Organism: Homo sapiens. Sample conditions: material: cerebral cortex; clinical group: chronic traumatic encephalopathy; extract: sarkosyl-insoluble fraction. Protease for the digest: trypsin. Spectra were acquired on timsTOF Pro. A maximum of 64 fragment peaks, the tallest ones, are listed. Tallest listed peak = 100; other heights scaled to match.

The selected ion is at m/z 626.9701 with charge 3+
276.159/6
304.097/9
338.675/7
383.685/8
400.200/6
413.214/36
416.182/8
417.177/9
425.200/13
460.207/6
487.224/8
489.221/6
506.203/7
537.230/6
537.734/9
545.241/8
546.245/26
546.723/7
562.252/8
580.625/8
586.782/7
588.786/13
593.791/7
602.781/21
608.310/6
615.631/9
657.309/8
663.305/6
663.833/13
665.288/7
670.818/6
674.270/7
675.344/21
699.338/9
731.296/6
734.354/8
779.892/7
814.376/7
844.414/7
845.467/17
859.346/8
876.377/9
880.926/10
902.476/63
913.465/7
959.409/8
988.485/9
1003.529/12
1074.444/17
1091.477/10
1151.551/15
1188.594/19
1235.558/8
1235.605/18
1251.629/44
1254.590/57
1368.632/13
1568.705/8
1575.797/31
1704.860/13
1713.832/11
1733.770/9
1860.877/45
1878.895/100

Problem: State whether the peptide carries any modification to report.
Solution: Yes. On the peptide: propionamide on C1.

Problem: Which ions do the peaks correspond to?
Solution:
  276.159 y2
  413.214 y3
  675.344 y5
  845.467 y7
  902.476 y8
  1003.529 y9
  1188.594 y11
  1575.797 y14
  1704.860 y15
  304.097 b2
  417.177 b3
  876.377 b7
  489.221 b8(2+)
  1091.477 b10
  546.245 b10(2+)
  602.781 b11(2+)
  779.892 y14-NH3(2+)
  844.414 y15-NH3(2+)
  859.346 b7-NH3
  959.409 b8-H2O
  1074.444 b10-NH3
  537.230 b10-H2O(2+)
  537.734 b10-NH3(2+)
  1878.895 precursor
  400.200 internal YVH
  460.207 internal HHGQ

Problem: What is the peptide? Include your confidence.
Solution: C[+71.0371]EIHHGQTGGIYVHEK
Match confidence: 99%

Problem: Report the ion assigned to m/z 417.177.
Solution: m/z 417.177, ion b3, the first 3 residues (CEI), charge 1+.

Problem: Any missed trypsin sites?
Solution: None present.